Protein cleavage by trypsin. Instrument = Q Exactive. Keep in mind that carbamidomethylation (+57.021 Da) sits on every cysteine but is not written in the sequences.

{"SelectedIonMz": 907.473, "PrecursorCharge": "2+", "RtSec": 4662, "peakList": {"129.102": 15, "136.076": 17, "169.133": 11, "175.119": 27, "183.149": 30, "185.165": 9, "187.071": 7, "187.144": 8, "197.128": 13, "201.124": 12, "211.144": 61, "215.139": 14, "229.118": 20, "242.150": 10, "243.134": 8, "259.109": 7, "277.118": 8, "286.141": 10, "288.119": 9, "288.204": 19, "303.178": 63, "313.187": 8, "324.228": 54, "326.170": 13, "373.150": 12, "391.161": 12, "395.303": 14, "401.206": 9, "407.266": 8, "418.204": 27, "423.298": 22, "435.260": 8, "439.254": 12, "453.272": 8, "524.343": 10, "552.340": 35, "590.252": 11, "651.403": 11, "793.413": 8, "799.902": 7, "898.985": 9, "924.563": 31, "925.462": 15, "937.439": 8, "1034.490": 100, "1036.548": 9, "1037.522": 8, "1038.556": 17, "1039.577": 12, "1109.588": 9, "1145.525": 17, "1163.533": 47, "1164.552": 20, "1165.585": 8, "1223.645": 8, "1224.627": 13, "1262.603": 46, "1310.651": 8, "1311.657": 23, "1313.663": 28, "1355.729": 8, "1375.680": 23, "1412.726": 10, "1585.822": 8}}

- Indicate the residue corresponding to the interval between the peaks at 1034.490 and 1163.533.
  A residue mass of 129.043, that of glutamate (E), matches the observed gap of 129.043.

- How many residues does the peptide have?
  Length: 16 residues.

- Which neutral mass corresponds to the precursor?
  From (m/z − 1.00728) × 2 we get 1812.931 Da.

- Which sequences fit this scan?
  VEPLLVEPYALGN[+0.9840]DQR
Confidence in the match: almost certain

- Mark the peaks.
  175.119  y1
303.178  y2
418.204  y3
590.252  y5
937.439  y8
1034.490  y9
1163.533  y10
1262.603  y11
1375.680  y12
1585.822  y14
793.413  y14(2+)
229.118  b2
326.170  b3
439.254  b4
552.340  b5
651.403  b6
1145.525  y10-H2O
201.124  a2
524.343  a5
183.149  int. PL-CO
211.144  int. PL
242.150  int. ALG
286.141  int. LGN[+0.9840]
324.228  int. PLL
423.298  int. PLLV
453.272  int. EPLL
136.076  imm(Y)

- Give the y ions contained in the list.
  y1, y2, y3, y5, y8, y9, y10, y11, y12 and y14.

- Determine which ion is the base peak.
  m/z: 1034.490 | Ion: y9 | Description: the last 9 residues (PYALGNDQR), charge 1+

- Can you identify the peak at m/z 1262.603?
  For m/z 1262.603, the assignment is y11: the last 11 residues (VEPYALGNDQR), charge 1+.